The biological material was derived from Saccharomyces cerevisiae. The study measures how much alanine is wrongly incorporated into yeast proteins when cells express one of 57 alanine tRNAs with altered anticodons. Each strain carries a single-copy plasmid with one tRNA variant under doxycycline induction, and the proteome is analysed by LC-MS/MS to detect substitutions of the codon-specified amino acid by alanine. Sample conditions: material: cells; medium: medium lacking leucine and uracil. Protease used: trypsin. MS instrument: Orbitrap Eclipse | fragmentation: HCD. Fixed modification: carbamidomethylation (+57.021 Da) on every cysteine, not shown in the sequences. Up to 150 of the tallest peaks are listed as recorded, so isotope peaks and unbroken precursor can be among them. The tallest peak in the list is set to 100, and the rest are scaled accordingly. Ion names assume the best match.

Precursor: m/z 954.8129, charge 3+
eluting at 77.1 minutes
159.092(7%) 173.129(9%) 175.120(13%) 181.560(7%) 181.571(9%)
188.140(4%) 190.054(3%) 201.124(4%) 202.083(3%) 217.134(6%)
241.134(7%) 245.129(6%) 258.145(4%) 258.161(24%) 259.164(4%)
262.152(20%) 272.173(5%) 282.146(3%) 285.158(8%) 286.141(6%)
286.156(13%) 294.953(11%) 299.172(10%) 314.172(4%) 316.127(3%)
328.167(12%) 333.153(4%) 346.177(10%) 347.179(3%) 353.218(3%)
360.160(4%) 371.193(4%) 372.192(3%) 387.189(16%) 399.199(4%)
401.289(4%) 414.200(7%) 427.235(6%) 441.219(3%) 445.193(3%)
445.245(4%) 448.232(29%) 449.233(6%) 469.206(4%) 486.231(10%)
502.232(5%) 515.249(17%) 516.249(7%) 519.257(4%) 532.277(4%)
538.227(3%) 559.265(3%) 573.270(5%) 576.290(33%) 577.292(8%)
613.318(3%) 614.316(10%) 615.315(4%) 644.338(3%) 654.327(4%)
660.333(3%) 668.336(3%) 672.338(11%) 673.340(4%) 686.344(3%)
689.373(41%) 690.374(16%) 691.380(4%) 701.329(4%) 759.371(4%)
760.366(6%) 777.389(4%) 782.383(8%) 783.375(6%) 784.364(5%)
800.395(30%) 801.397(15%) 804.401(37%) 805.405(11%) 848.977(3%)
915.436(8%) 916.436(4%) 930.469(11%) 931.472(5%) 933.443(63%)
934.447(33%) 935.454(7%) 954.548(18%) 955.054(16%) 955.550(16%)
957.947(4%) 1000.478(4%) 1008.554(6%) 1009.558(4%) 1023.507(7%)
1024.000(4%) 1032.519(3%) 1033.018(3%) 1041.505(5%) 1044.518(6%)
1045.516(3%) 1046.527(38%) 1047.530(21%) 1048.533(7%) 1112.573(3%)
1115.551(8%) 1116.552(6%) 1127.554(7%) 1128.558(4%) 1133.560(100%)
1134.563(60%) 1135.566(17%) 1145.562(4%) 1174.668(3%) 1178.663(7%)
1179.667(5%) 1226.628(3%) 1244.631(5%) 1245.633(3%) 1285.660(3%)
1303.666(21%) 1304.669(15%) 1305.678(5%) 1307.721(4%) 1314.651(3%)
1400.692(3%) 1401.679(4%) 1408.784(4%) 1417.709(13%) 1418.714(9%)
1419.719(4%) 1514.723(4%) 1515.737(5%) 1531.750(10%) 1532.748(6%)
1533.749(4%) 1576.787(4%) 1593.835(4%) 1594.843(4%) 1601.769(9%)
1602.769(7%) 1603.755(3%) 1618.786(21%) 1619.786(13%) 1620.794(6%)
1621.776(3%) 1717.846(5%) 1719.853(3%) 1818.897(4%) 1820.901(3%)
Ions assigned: 175.120 y(1) +R | 262.152 y(2) +S | 448.232 y(3) +W | 576.290 y(4) +Q | 689.373 y(5) +I | 804.401 y(6) +D | 933.443 y(7) +E | 1046.527 y(8) +I | 1133.560 y(9) +S | 1303.666 y(10) +K(ac) | 1417.709 y(11) +N | 1531.750 y(12) +N | 1618.786 y(13) +S | 1717.846 y(14) +V | 1818.897 y(15) +T | 286.156 b(2) +WV | 502.232 b(4) +TD | 672.338 b(5) +K(ac) | 800.395 b(6) +Q | 1044.518 b(8) +PF | 1145.562 b(9) +T | 1244.631 b(10) +V | 559.265 y(4)-NH3 | 915.436 y(7)-H2O | 515.249 y(8)-NH3^2+ | 1115.551 y(9)-H2O | 1285.660 y(10)-H2O | 1400.692 y(11)-NH3 | 1514.723 y(12)-NH3 | 1601.769 y(13)-NH3 | 1023.507 y(17)-NH3^2+ | 654.327 b(5)-H2O | 782.383 b(6)-H2O | 783.375 b(6)-NH3 | 1127.554 b(9)-H2O | 1226.628 b(10)-H2O | 258.161 a(2) | 644.338 a(5) | 173.129 int VT-CO | 201.124 int VT | 202.083 int SN | 217.134 int PF-CO | 245.129 int PF | 258.145 int K(ac)S | 285.158 int NK(ac) | 286.141 int DK(ac) | 299.172 int K(ac)Q | 316.127 int SNN | 328.167 int PFT-H2O | 346.177 int PFT | 387.189 int TDK(ac) | 399.199 int NNK(ac) | 414.200 int DK(ac)Q | 445.193 int SIED | 445.245 int PFTV | 486.231 int SNNK(ac) | 532.277 int PFTVS | 159.092 immonium W | 259.164 a(2) isotope | 347.179 int PFT isotope | 449.233 y(3) isotope | 577.292 y(4) isotope | 673.340 b(5) isotope | 690.374 y(5) isotope | 691.380 y(5) 2nd isotope | 801.397 b(6) isotope | 805.405 y(6) isotope | 916.436 y(7)-H2O isotope | 934.447 y(7) isotope | 935.454 y(7) 2nd isotope | 1024.000 y(17)-NH3^2+ isotope | 1045.516 b(8) isotope | 1047.530 y(8) isotope | 1048.533 y(8) 2nd isotope | 1116.552 y(9)-H2O isotope | 1128.558 b(9)-H2O isotope | 1134.563 y(9) isotope | 1135.566 y(9) 2nd isotope | 1245.633 b(10) isotope | 1304.669 y(10) isotope | 1305.678 y(10) 2nd isotope | 1418.714 y(11) isotope | 1419.719 y(11) 2nd isotope | 1515.737 y(12)-NH3 isotope | 1532.748 y(12) isotope | 1533.749 y(12) 2nd isotope | 1602.769 y(13)-NH3 isotope | 1619.786 y(13) isotope | 1620.794 y(13) 2nd isotope
Leading candidate: WVTDK(ac)QPFTVSNNK(ac)SIEDIQWSR
Assignment confidence: 0.90
Molecular formula: C128H192N34O41; Monoisotopic mass: 2861.3984 Da; Precursor error: +6.4 ppm; Explained intensity: 78%; Backbone bonds with an ion: 19 of 22; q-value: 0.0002; Protein match: Ribosome assembly protein RRB1 (RRB1, Q04225); Position in protein: 309-331; Protein's organism: Saccharomyces cerevisiae